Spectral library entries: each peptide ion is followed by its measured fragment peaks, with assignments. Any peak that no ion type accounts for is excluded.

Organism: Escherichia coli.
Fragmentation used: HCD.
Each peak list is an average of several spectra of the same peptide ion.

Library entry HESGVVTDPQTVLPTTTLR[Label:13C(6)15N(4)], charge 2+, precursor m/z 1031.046
```text
110.071: 90 <immonium H>
185.127: 16 <y1>
226.118: 9 <int PQ>
239.113: 35 <a2>
244.128: 6 <int SGV>
249.097: 25 <b2-H2O>
267.108: 77 <b2>
309.155: 7 <int PQT-H2O>
327.165: 12 <int PQT>
336.129: 6 <b3-H2O>
354.140: 8 <b3>
411.161: 14 <b4>
426.233: 6 <int PQTV>
482.234: 27 <a5>
510.229: 33 <b5>
581.303: 8 <a6>
609.297: 14 <b6>
698.405: 28 <y6>
807.361: 6 <b8-H2O>
811.489: 13 <y7>
825.371: 17 <b8>
910.557: 6 <y8>
1011.605: 6 <y9>
1218.701: 6 <y11-H2O>
1236.715: 100 <y11>
1452.790: 8 <y13>
```
Chance of being right: 0.99